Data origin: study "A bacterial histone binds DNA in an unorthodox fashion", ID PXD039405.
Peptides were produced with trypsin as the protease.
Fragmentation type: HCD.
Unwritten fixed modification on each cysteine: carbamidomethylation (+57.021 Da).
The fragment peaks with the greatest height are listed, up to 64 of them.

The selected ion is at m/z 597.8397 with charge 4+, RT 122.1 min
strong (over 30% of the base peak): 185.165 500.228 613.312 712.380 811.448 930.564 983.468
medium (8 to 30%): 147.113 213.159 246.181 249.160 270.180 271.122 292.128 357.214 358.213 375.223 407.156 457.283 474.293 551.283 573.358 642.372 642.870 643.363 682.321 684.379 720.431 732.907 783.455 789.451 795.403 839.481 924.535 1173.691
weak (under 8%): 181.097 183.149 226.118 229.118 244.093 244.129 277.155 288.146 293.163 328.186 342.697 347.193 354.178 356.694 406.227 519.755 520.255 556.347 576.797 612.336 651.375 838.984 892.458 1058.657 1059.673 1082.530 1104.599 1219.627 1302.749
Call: MRPDLVVLYQDKPIFVVEVK
Conf.: 99%
Molecular formula: C112H182N26O29S | Theoretical neutral mass: 2387.3287 Da | Precursor error: +0.4 ppm | Explained intensity: 73% | Backbone bonds with an ion: 16 of 19 | Protein match: Restriction endonuclease type I HsdR N-terminal domain-containing protein (Bd2673, Q6MJU5) | Protein positions: 70-89 | Organism: Bdellovibrio bacteriovorus | Precursor neutral mass: 2387.330 Da | Order not fixed by the main ion series: M1-R2, P3-D4, P13-I14
Ions assigned:
| m/z | ion |
|---|---|
| 147.11 | y1 |
| 246.18 | y2 |
| 375.22 | y3 |
| 474.29 | y4 |
| 573.36 | y5 |
| 720.43 | y6 |
| 930.56 | y8 |
| 1058.66 | y9 |
| 1173.69 | y10 |
| 651.38 | y11^2+ |
| 732.91 | y12^2+ |
| 789.45 | y13^2+ |
| 838.98 | y14^2+ |
| 288.15 | b2 |
| 500.23 | b4 |
| 613.31 | b5 |
| 712.38 | b6 |
| 356.69 | b6^2+ |
| 811.45 | b7 |
| 406.23 | b7^2+ |
| 924.54 | b8 |
| 357.21 | y3-H2O |
| 642.37 | y11-H2O^2+ |
| 271.12 | b2-NH3 |
| 783.46 | a7 |
| 185.17 | internal-LV-CO |
| 213.16 | internal-LV |
| 229.12 | internal-DL |
| 244.09 | internal-QD |
| 244.13 | internal-DK |
| 249.16 | internal-LY-CO |
| 277.16 | internal-LY |
| 292.13 | internal-YQ |
| 328.19 | internal-DLV |
| 358.21 | internal-PIF |
| 407.16 | internal-YQD |
| 457.28 | internal-PIFV |
| 556.35 | internal-PIFVV |
| 839.48 | y14^2+ isotope |